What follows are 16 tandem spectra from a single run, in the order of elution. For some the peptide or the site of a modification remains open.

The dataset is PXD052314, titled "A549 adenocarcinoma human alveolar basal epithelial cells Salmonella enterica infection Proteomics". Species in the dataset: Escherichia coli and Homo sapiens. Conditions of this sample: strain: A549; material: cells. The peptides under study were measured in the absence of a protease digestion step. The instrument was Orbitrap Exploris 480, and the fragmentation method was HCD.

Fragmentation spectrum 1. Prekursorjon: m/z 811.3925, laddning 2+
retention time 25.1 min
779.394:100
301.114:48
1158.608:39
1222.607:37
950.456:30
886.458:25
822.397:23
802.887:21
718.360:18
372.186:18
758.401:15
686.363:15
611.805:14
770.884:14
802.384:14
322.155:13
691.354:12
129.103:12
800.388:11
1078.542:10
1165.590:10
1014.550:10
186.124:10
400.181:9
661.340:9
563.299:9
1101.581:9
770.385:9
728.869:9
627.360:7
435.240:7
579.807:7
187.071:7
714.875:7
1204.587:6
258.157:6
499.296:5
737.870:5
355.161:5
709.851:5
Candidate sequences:
1) ADNVGSKQMQQIRM[+15.9949] [99%]
Chemical formula: C64H112N22O23S2
Intensity explained: 90%
Backbone bonds with an ion: 12 of 13
Fragment ions: y2 +RM[+15.9949] (322.155) | y3 +I (435.240) | y4 +Q (563.299) | y5 +Q (691.354) | y6 +M (822.397) | y7 +Q (950.456) | y8 +K (1078.542) | y9 +S (1165.590) | y10 +G (1222.607) | y10^2 (611.805) | y11^2 +V (661.340) | y12^2 +N (718.360) | b2 +AD (187.071) | b3 +N (301.114) | b4 +V (400.181) | b8 (800.388) | b13^2 (728.869) | y2-CH4SO (258.157) | y4-CH4SO (499.296) | y5-CH4SO (627.360) | y6-CH4SO (758.401) | y7-CH4SO (886.458) | y8-CH4SO (1014.550) | y9-CH4SO (1101.581) | y10-CH4SO (1158.608) | y10-H2O (1204.587) | y10-CH4SO^2 (579.807) | y12-CH4SO^2 (686.363) | y12-NH3^2 (709.851) | a4 (372.186) | parent-CH4SO^2 (779.394) | parent-H2O^2 (802.384) | parent-NH3^2 (802.887)

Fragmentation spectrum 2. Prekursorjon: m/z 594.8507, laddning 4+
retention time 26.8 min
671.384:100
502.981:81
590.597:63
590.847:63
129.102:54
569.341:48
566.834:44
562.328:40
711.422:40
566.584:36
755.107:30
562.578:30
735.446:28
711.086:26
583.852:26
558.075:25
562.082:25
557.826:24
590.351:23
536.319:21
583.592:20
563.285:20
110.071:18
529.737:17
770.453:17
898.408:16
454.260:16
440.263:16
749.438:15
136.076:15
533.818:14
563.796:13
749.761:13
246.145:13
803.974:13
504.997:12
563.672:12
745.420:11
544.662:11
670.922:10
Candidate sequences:
1) IRKASDVHEVRKVLGEKGKNI [90%]
Chemical formula: C103H182N34O30
Intensity explained: 57%
Backbone bonds with an ion: 8 of 20
Fragment ions: y2 +NI (246.145) | y7 (745.420) | y12^2 (670.922) | y13^2 +E (735.446) | y14^2 +H (803.974) | y14^3 (536.319) | y15^3 +V (569.341) | y20^3 (755.107) | y20^4 (566.584) | b6 (671.384) | b7 +V (770.453) | b8^2 +H (454.260) | b14^3 (544.662) | b15^3 +G (563.672) | b19^3 (711.086) | parent-H2O^4 (590.351) | parent-NH3^4 (590.597) | imm H (110.071) | y20^4 isotope (566.834) | parent-NH3^4 isotope (590.847) | b19^3 isotope (711.422)

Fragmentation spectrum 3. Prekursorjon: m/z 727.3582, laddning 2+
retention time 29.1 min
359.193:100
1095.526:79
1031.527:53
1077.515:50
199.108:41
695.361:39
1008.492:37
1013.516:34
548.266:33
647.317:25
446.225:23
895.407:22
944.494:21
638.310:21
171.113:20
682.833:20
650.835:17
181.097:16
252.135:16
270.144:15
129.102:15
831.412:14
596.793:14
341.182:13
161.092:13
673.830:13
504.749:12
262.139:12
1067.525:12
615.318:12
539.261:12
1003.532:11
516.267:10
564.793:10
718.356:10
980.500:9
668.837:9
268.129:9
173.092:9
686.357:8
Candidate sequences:
1) KM[+15.9949]RNGYELSPTAA [99%]
Chemical formula: C61H100N18O21S
Intensity explained: 85%
Backbone bonds with an ion: 6 of 12
Fragment ions: y2 +AA (161.092) | y3 +T (262.139) | y4 +P (359.193) | y5 +S (446.225) | b7 (895.407) | b8 +L (1008.492) | b8^2 (504.749) | b9 +S (1095.526) | b9^2 (548.266) | b10^2 +P (596.793) | b11^2 +T (647.317) | b12^2 +A (682.833) | y4-H2O (341.182) | b7-CH4SO (831.412) | b8-CH4SO (944.494) | b9-CH4SO (1031.527) | b9-H2O (1077.515) | b9-H2O^2 (539.261) | b11-H2O^2 (638.310) | b12-H2O^2 (673.830) | a8 (980.500) | a9 (1067.525) | parent-CH4SO^2 (695.361) | parent-H2O^2 (718.356) | internal-PT-CO (171.113) | internal-TA (173.092) | internal-PT-H2O (181.097) | internal-PT (199.108) | internal-PTA-H2O (252.135) | internal-PTA (270.144)

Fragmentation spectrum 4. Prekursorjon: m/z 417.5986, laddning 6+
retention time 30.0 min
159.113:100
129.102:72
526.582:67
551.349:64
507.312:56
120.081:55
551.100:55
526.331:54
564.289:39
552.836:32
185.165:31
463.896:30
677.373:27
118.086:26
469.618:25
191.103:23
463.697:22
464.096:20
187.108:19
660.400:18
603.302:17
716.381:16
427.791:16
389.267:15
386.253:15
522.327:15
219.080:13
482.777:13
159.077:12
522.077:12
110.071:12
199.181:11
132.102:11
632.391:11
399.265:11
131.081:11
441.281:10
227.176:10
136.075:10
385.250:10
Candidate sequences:
1) SVIVKSRGIIKSKGYILQAKRR [60%]
2) anything else [40%]
Fragment ions: y6^2 (386.253) | y9^2 +GYI (552.836) | y11^2 +SK (660.400) | b2 +SV (187.108) | b4 +IV (399.265) | a2 (159.113) | imm Y (136.075)

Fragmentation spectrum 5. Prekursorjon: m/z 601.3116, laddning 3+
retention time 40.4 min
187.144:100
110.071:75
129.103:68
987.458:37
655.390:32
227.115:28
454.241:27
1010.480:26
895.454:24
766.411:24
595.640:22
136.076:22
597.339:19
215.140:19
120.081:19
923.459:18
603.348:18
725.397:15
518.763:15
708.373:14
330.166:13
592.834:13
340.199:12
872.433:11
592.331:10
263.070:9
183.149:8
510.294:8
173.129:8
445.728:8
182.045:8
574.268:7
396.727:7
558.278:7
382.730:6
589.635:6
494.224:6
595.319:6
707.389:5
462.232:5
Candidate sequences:
1) RIGITNHDEYSLVRE [90%]
Chemical formula: C77H124N24O26
Intensity explained: 39%
Backbone bonds with an ion: 5 of 14
Fragment ions: y5 (603.348) | y6 +Y (766.411) | y7 +E (895.454) | y8 +D (1010.480) | y9^2 +H (574.268) | b6 (655.390) | b7^2 +H (396.727) | b8^2 +D (454.241) | b9^2 +E (518.763) | b8-NH3^2 (445.728) | parent-NH3^3 (595.640) | imm H (110.071) | imm Y (136.076)

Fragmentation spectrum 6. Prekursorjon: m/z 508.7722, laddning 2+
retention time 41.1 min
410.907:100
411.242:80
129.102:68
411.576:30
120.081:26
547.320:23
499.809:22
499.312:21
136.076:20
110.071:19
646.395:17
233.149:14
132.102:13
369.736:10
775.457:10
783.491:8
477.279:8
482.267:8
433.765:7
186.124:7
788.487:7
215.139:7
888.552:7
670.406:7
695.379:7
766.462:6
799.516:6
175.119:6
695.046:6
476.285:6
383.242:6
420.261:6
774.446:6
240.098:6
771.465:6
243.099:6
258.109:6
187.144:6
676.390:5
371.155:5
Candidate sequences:
1) [+42.0106]-AEQVALSRT [90%]
Chemical formula: C42H73N13O16
Intensity explained: 10%
Backbone bonds with an ion: 4 of 8
Fragment ions: y4 (476.285) | y5 +A (547.320) | y6 +V (646.395) | y7 +Q (774.446) | b2 +[+42.0106]-AE (243.099) | b3 +Q (371.155)

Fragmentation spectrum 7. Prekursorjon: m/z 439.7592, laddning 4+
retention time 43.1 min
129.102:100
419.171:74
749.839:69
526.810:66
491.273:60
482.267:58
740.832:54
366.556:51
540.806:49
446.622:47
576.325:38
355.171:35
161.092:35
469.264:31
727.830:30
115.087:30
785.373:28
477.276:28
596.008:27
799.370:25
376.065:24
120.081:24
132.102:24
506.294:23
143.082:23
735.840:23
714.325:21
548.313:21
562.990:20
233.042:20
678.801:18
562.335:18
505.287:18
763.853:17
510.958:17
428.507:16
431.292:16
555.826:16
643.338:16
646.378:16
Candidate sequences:
1) M[+15.9949]RDPIRILVKKEEL [90%]
Chemical formula: C77H138N22O22S
Intensity explained: 18%
Backbone bonds with an ion: 4 of 13
Fragment ions: y1 +L (132.102) | y5 (646.378) | y11^3 (446.622) | b3 +M[+15.9949]RD (419.171) | b8^2 (506.294) | b9^2 +V (555.826) | b3-CH4SO (355.171)

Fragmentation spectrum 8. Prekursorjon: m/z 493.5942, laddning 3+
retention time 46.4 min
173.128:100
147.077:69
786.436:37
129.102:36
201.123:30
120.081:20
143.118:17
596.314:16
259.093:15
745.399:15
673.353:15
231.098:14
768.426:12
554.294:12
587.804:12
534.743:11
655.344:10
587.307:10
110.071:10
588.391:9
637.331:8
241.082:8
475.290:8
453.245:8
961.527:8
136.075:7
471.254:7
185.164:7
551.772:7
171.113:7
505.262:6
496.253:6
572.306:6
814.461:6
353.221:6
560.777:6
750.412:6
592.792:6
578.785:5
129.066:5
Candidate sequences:
1) EEFKKLNCQVIGA [90%]
Chemical formula: C65H107N17O20S
Intensity explained: 24%
Backbone bonds with an ion: 3 of 12
Fragment ions: y2 +GA (147.077) | b2 +EE (259.093) | b9^2 (560.777) | y2-H2O (129.066) | b2-H2O (241.082) | b9-H2O^2 (551.772) | a2 (231.098) | imm F (120.081)

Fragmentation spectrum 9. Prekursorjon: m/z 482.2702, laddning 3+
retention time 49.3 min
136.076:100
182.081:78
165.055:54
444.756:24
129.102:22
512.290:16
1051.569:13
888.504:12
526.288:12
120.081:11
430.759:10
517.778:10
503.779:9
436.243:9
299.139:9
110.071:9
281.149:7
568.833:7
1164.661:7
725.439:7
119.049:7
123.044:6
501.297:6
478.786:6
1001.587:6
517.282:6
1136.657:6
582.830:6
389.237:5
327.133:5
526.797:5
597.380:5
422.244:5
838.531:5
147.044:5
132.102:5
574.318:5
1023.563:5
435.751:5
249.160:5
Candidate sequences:
1) RKLAQQYYLVY [98%]
Chemical formula: C69H105N17O17
Intensity explained: 61%
Backbone bonds with an ion: 6 of 10
Fragment ions: y1 +Y (182.081) | y2 +V (281.149) | b5 (597.380) | b6 +Q (725.439) | b7 +Y (888.504) | b7^2 (444.756) | b8 +Y (1051.569) | b8^2 (526.288) | b9 +L (1164.661) | b9^2 (582.830) | b7-H2O^2 (435.751) | b7-NH3^2 (436.243) | b8-H2O^2 (517.282) | b8-NH3^2 (517.778) | b9-NH3^2 (574.318) | a9 (1136.657) | internal-YY-CO (299.139) | internal-YY (327.133) | imm Y (136.076)

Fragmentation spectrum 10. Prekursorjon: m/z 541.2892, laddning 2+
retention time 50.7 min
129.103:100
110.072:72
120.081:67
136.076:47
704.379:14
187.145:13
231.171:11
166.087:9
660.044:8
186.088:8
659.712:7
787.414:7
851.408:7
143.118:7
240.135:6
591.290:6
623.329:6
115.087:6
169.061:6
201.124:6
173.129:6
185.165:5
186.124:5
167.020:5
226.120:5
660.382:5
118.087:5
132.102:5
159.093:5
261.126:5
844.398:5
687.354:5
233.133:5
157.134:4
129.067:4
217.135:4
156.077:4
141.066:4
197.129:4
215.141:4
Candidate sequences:
1) ANKYNIM[+15.9949]LV [99%]
Chemical formula: C48H80N12O14S
Intensity explained: 23%
Backbone bonds with an ion: 5 of 8
Fragment ions: y1 +V (118.087) | y2 +L (231.171) | b2 +AN (186.088) | b5 +KYN (591.290) | b6 +I (704.379) | b7 +M[+15.9949] (851.408) | b2-NH3 (169.061) | b6-NH3 (687.354) | b7-CH4SO (787.414) | imm Y (136.076)

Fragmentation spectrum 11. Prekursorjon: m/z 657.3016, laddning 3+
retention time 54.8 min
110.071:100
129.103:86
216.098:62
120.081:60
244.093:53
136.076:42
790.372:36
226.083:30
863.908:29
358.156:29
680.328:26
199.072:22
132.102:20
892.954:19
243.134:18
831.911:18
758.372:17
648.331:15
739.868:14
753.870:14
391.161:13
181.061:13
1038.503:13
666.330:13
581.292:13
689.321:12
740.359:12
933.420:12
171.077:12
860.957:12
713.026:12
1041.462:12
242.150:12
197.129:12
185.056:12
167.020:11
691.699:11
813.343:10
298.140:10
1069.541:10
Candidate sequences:
1) NEFGYSNRVVDLM[+15.9949]AHMA [85%]
2) anything else [15%]
Chemical formula: C84H128N24O27S2
Intensity explained: 56%
Backbone bonds with an ion: 4 of 16
Fragment ions: y3 +HMA (358.156) | y12^2 (680.328) | y14^2 +GY (790.372) | y15^2 +F (863.908) | b2 +NE (244.093) | b3 +F (391.161) | y12-CH4SO^2 (648.331) | y14-CH4SO^2 (758.372) | y15-CH4SO^2 (831.911) | b2-H2O (226.083) | a2 (216.098) | imm H (110.071) | imm F (120.081) | imm Y (136.076)

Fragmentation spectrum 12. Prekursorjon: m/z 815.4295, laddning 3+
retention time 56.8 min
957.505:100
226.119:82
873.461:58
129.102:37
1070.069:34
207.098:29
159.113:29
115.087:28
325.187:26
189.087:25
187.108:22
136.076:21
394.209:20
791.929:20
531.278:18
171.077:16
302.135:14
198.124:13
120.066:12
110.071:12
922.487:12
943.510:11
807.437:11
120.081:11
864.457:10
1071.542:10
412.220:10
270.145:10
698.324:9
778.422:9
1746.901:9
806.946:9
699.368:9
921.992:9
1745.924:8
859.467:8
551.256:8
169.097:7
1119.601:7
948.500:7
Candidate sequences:
1) SVDYGKKSKLEFSIYPAPQVST [90%]
Chemical formula: C112H174N26O35
Intensity explained: 77%
Backbone bonds with an ion: 9 of 21
Fragment ions: y1 +T (120.066) | y2 +S (207.098) | y5 +PQV (531.278) | y7 +PA (699.368) | b2 +SV (187.108) | b3 +D (302.135) | b14^2 (791.929) | b15 +Y (1745.924) | b15^2 (873.461) | b16^2 +P (921.992) | b17^2 +A (957.505) | b19^2 +PQ (1070.069) | b20^2 +V (1119.601) | y2-H2O (189.087) | b2-H2O (169.097) | b15-H2O^2 (864.457) | b17-H2O^2 (948.500) | a2 (159.113) | internal-PQ-CO (198.124) | internal-PQ (226.119) | internal-PQV (325.187) | internal-PAPQ (394.209) | internal-PQVS (412.220) | imm F (120.081) | imm Y (136.076) | b16^2 isotope (922.487)

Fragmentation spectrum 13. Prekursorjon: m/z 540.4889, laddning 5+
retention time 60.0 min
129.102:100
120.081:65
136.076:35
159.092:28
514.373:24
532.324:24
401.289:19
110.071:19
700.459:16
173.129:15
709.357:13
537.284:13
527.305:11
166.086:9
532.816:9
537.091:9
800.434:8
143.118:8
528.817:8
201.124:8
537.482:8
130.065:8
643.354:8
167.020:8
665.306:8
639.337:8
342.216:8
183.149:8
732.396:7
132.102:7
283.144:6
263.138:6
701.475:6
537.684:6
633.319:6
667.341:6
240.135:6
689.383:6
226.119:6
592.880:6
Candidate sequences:
1) KEGIKPMWEDDANKNGGKWIIRL [90%]
Chemical formula: C121H192N34O34S
Intensity explained: 24%
Backbone bonds with an ion: 7 of 22
Fragment ions: y1 +L (132.102) | y3 +IR (401.289) | y4 +I (514.373) | y5 +W (700.459) | y9^2 (528.817) | y14^2 (800.434) | b11^2 (665.306) | y5-NH3^2 (342.216) | b2-H2O (240.135) | parent-NH3^5 (537.091) | imm W (159.092)

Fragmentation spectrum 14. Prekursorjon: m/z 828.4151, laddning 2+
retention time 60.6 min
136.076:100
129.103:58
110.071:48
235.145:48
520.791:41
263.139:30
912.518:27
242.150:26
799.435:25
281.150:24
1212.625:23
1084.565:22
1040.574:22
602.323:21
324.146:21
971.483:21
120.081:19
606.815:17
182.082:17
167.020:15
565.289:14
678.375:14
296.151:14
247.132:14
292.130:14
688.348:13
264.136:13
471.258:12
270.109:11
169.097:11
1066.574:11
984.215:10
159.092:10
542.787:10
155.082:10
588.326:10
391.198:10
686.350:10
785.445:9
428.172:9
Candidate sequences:
1) GDPGTSKSQLLQYVY [98%]
Chemical formula: C74H114N18O25
Intensity explained: 36%
Backbone bonds with an ion: 6 of 14
Fragment ions: y1 +Y (182.082) | y2 +V (281.150) | b3 +GDP (270.109) | b10 (971.483) | b11 +L (1084.565) | b11^2 (542.787) | b12 +Q (1212.625) | b12^2 (606.815) | b13^2 +Y (688.348) | y2-H2O (263.139) | internal-QYV (391.198) | internal-PGTSK (471.258) | imm Y (136.076)

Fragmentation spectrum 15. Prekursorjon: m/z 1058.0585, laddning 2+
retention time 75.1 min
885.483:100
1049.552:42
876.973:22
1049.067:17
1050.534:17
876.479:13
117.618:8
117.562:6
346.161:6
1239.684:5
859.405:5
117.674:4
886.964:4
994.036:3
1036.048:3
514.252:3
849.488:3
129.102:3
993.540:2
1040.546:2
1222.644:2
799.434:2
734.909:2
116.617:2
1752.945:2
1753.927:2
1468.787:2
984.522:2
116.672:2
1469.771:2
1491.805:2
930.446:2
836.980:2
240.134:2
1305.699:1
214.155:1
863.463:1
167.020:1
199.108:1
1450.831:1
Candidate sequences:
1) QLFEELRRLAPITSDPTE [90%]
Chemical formula: C93H151N25O31
Intensity explained: 76%
Backbone bonds with an ion: 7 of 17
Fragment ions: y3 +PTE (346.161) | y8 (859.405) | y9 +A (930.446) | y13 (1468.787) | y13^2 (734.909) | y14^2 +E (799.434) | y17^2 +LFE (994.036) | b15^2 (885.483) | b17^2 +PT (984.522) | b10-NH3 (1239.684) | b15-NH3 (1752.945) | b15-H2O^2 (876.479) | b15-NH3^2 (876.973) | a2 (214.155) | parent-H2O^2 (1049.067) | parent-NH3^2 (1049.552) | internal-PT (199.108) | internal-PITSD (514.252)

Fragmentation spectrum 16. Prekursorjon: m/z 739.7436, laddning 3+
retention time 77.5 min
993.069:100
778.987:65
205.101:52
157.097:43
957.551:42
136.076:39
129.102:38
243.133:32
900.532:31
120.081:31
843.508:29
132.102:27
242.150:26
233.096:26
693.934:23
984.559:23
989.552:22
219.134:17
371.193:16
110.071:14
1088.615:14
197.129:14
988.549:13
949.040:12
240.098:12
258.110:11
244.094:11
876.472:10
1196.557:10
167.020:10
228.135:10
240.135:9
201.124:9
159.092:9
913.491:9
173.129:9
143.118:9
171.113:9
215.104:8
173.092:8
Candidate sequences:
1) TMANNEGLFSLVARKLSRPL [90%]
Chemical formula: C97H165N29O28S
Intensity explained: 57%
Backbone bonds with an ion: 7 of 19
Fragment ions: y1 +L (132.102) | y12^2 (693.934) | y14^2 +GL (778.987) | y15^2 +E (843.508) | y16^2 +N (900.532) | y17^2 +N (957.551) | y18^2 +A (993.069) | b2 +TM (233.096) | y4-NH3^2 (228.135) | y17-NH3^2 (949.040) | y18-NH3^2 (984.559) | a2 (205.101) | internal-GL-CO (143.118) | internal-GL (171.113) | internal-SL-CO (173.129) | internal-SL (201.124) | internal-NE (244.094) | imm F (120.081)